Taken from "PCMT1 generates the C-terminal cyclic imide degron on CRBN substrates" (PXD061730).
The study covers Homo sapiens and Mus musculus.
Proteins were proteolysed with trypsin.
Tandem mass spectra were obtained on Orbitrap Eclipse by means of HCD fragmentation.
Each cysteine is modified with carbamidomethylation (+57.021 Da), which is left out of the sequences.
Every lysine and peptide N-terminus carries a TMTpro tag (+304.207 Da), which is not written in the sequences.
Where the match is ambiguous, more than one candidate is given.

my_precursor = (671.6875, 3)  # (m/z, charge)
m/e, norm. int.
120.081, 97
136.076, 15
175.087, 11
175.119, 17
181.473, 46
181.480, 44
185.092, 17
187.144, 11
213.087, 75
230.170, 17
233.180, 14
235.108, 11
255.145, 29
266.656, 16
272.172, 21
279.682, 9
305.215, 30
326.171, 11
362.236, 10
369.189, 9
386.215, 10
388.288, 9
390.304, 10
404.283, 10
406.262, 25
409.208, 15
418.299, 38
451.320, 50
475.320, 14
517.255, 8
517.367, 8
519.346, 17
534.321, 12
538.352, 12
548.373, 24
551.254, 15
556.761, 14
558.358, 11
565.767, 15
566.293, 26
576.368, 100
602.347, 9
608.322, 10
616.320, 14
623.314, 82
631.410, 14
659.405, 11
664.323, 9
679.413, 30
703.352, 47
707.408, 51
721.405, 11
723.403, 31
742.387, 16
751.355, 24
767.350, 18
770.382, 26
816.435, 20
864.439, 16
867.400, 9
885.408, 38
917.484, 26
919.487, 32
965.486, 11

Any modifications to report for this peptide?
Reportable modification: yes; oxidation on M4.

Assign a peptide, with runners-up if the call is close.
LTGM[+15.9949]PDLTLSFMNPR
ID confidence: confident

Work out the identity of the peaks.
mz,ion
576.368,b3
120.081,imm F
418.299,b1
723.403,b4
305.215,whole tag
255.145,y2-NH3
751.355,y6
548.373,a3
272.172,y2
519.346,b2
175.119,y1
864.439,y7
558.358,b3-H2O
659.405,b4-CH4SO
965.486,y8
326.171,int(PDL)
390.304,a1
386.215,y3
369.189,y3-NH3
664.323,y5
517.255,y4